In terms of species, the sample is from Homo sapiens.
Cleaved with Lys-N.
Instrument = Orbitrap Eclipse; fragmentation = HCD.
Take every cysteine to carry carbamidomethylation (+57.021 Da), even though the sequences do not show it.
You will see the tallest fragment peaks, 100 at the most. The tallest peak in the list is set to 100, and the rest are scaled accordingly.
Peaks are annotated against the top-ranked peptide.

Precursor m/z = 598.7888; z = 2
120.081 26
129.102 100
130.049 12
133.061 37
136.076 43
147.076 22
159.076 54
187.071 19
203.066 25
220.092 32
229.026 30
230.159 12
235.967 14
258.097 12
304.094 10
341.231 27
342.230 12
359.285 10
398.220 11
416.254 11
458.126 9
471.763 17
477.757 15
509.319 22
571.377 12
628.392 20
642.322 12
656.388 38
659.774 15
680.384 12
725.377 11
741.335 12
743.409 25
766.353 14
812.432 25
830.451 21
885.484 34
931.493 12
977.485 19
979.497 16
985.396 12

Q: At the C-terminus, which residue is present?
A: N = asparagine.

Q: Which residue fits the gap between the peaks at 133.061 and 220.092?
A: Taking the difference yields 87.031, in agreement with serine (S), residue mass 87.032.

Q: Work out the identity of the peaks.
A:
- y1 +N, 133.061
- y2 +S, 220.092
- b3 +RIA, 341.231
- b5 +PA, 509.319
- b6 +F, 656.388
- b8 +SS, 830.451
- b9 +M[+15.9949], 977.485
- y2-NH3, 203.066
- b8-H2O, 812.432
- a6, 628.392
- F immonium, 120.081

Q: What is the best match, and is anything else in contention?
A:
- RIAPAFSSM[+15.9949]SN - confident

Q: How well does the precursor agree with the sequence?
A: The m/z calculates to 598.7901, so the error is -2.1 ppm.